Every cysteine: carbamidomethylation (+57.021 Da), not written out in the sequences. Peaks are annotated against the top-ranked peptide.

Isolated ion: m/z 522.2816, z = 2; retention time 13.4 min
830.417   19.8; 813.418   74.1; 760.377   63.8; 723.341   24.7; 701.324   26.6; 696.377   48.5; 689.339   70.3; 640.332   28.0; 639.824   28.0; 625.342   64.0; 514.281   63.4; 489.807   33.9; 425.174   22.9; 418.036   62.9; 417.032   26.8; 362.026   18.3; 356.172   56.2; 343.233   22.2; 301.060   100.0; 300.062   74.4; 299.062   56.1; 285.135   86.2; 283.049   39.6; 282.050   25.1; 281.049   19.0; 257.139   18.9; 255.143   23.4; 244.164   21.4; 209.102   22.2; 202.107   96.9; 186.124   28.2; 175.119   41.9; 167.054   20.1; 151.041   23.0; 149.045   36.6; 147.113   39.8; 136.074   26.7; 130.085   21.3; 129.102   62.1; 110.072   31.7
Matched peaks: [(110.072, "immonium H"), (129.102, "y1-H2O"), (130.085, "y1-NH3"), (136.074, "immonium Y"), (147.113, "y1"), (343.233, "y3"), (425.174, "b4"), (701.324, "b6")]
Candidate: SEAHIYPVK, strong
PTMs: none | Formula: C48H74N12O14 | Intensity explained: 15% | Cleavages seen: 3 of 8 | From protein: Acetyl-coenzyme A synthetase (acsA, Q9KV59) | Residues: 2-10

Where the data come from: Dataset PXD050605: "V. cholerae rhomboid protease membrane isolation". Taxonomy: Vibrio cholerae O1 biovar El Tor str. N16961. Conditions of this sample: strain: N16961; material: membrane fraction; fraction: gel band 10. Proteins were digested with trypsin. Instrument = Orbitrap Fusion Lumos.